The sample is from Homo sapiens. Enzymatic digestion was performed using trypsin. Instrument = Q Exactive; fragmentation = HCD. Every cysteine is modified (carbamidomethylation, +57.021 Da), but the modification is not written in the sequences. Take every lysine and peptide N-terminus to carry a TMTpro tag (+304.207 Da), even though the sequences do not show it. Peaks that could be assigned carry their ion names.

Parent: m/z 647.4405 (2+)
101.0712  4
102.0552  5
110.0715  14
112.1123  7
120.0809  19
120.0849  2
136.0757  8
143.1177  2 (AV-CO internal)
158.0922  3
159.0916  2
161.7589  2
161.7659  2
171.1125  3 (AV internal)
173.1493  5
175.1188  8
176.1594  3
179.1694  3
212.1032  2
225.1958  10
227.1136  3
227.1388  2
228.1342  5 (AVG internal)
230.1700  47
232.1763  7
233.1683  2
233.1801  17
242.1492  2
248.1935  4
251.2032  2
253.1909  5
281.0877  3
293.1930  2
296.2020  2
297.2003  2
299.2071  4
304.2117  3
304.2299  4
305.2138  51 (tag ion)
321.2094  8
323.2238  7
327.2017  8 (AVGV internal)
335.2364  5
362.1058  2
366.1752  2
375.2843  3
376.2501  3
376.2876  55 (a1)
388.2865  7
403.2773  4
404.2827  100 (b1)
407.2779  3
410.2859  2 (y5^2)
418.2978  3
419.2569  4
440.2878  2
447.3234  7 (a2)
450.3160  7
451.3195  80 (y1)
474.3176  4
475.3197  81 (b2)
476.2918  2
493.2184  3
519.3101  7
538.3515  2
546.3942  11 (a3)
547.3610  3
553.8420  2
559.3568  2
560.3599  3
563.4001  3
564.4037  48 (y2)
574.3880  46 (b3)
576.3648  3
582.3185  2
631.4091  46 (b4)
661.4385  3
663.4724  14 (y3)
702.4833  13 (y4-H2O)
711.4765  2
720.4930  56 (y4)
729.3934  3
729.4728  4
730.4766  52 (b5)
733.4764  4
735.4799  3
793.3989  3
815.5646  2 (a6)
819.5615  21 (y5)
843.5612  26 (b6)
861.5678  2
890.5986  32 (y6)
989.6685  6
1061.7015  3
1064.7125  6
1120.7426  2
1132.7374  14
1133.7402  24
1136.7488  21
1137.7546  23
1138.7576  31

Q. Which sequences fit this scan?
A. VAVGVIK (very strong, 99%)

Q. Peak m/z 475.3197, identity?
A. m/z 475.3197, ion b2, the first 2 residues (VA), charge 1+.

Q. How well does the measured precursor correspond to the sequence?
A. The m/z calculates to 647.4411, so the error is -1.0 ppm.